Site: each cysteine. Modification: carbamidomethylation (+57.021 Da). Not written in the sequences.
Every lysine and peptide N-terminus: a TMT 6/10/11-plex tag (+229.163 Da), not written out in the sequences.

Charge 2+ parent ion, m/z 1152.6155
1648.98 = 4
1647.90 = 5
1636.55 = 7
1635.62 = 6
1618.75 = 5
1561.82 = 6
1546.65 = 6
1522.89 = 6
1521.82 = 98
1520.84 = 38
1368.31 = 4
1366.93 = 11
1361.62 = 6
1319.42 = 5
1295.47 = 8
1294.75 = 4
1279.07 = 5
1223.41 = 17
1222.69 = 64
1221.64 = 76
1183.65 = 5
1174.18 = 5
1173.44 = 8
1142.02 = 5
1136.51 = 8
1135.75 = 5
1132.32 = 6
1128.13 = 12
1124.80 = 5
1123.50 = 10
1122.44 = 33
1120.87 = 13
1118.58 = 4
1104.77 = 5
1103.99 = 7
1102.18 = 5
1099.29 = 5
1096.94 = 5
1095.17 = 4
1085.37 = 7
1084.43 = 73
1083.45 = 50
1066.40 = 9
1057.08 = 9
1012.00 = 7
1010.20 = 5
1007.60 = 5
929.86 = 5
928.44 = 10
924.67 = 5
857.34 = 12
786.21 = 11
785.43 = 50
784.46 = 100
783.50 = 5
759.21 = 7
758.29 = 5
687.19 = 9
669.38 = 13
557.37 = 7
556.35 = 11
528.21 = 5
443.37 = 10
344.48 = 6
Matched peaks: 528.21 is y5; 1083.45 is y12; 1520.84 is y16; 1635.62 is y17 +D; 443.37 is b2 +NV; 556.35 is b3 +L; 669.38 is b4 +L; 784.46 is b5 +D; 1122.44 is b8 +PQL; 1221.64 is b9 +V; 1647.90 is b15; 1618.75 is y17-NH3; 785.43 is b5 isotope; 1123.50 is b8 isotope; 1222.69 is b9 isotope; 1636.55 is y17 isotope; 1648.98 is b15 isotope
First choice: NVLLDPQLVPGGGASEMAVAH
Chance of being right: 99%
Modifications: only the fixed ones
Matched intensity: 51%
Protein match: T-complex protein 1 subunit gamma (CCT3, P49368)
Residues: 400-420
Taxon: Homo sapiens
Precursor neutral mass: 2303.216 Da
Stretches of unproven order: N1-V2, P6-L8, P10-S15, M17-H21

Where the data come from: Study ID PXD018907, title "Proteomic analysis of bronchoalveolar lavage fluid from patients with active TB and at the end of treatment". Source organism: Homo sapiens. Conditions of this sample: material: bronchoalveolar lavage fluid supernatant; mixed groups: active TB pretreatment and end of treatment in one TMT set; extract: albumin and IgG depleted, C18 StageTip fractionated peptides; fraction: fraction 4. Protein cleavage by trypsin. For these measurements the instrument was Orbitrap Fusion Lumos and fragmentation was done by CID. Fragment tolerance: 0.5 m/z.